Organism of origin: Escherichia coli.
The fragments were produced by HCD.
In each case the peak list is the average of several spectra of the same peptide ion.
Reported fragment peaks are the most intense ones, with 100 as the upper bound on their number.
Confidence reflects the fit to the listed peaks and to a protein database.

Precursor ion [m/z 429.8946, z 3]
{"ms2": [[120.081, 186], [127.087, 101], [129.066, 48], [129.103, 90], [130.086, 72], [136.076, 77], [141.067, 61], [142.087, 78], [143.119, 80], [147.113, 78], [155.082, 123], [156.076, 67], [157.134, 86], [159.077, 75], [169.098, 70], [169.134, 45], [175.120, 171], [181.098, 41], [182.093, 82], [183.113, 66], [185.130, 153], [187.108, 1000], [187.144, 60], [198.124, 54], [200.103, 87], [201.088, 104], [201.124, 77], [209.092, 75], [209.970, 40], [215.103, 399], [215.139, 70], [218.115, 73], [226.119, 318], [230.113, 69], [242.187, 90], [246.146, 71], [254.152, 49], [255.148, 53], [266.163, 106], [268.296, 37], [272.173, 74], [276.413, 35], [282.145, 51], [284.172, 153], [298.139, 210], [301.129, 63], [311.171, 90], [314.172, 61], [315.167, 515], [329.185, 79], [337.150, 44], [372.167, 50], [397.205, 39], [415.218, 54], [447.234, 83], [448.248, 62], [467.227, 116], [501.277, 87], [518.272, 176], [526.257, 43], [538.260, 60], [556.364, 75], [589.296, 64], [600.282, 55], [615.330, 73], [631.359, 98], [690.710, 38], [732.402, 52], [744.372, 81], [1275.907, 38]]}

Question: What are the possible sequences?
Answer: QAVADATLAYHK (confidence 99%)

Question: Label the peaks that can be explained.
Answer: 129.103 is y1-H2O | 130.086 is y1-NH3 | 136.076 is immonium Y | 147.113 is y1 | 182.093 is b2-H2O | 200.103 is b2 | 266.163 is y2-H2O | 282.145 is b3-NH3 | 284.172 is y2 | 447.234 is y3 | 467.227 is b5-H2O | 518.272 is y4 | 538.260 is b6-H2O | 631.359 is y5 | 732.402 is y6

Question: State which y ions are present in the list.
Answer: y1, y2, y3, y4, y5 and y6.

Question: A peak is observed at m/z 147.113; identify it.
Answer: At m/z 147.113: y1, corresponding to the last residue (K), charge 1+.

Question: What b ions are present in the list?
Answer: b2.

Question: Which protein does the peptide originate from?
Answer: ADP-L-glycero-D-manno-heptose-6-epimerase (hldD, P67910), residues 244 to 255.